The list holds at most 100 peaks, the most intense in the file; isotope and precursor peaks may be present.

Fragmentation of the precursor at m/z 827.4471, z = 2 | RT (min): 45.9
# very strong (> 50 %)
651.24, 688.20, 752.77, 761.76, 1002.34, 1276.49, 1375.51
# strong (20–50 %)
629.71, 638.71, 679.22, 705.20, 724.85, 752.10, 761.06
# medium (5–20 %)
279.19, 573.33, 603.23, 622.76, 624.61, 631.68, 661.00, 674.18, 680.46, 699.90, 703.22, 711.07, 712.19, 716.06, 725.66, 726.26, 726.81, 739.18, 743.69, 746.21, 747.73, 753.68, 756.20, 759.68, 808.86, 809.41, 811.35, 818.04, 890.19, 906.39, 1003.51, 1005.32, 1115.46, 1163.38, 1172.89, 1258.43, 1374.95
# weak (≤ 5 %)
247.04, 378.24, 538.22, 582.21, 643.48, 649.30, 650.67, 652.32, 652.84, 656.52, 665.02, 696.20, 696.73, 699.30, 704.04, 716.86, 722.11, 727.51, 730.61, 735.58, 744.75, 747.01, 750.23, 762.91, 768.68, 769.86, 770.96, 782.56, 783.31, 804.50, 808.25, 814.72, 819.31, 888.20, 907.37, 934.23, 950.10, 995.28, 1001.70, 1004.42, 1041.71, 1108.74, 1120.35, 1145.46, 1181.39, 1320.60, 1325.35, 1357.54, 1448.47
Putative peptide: AALPHLTDADGTIVFL
P(correct): 99%
Mods: none; Formula: C76H120N18O23; Precursor mass error: +1.4 ppm; Explained intensity: 40%; Bonds covered: 10 of 15; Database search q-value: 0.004; Species: Halobacterium salinarum; Precursor neutral mass: 1652.880 Da; Termini: one end was not made by the enzyme; Order not fixed by the main ion series: L3-P4, H5-L6, T7-D8, G11-T12
Ion assignments: 279.19 y2, 378.24 y3, 603.23 b6, 638.71 b13++, 649.30 y6, 651.24 y12++, 688.20 b14++, 746.21 y7-H2O, 756.20 y14++, 761.76 b15++, 819.31 b8, 890.19 b9, 1005.32 b10, 1145.46 b12-H2O, 1163.38 b12, 1258.43 b13-H2O, 1276.49 b13, 1357.54 b14-H2O, 1375.51 b14

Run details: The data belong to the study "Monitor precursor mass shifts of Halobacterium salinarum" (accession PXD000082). The study covers Halobacterium salinarum and Homo sapiens. Cells lysed; gas vesicles removed by flotation and ultracentrifugation (GV-depleted lysate); proteins trypsin-digested, C18 spin-column cleanup; LC-MS/MS on LTQ-Orbitrap XL, SEQUEST search. Conditions of this sample: strain: NRC-1; material: gas vesicle-depleted cell lysate; medium: complex Halobacterium medium with trace metals (CM+). Protease: trypsin. Fragmentation = CID. Fragment tolerance: 0.5 m/z.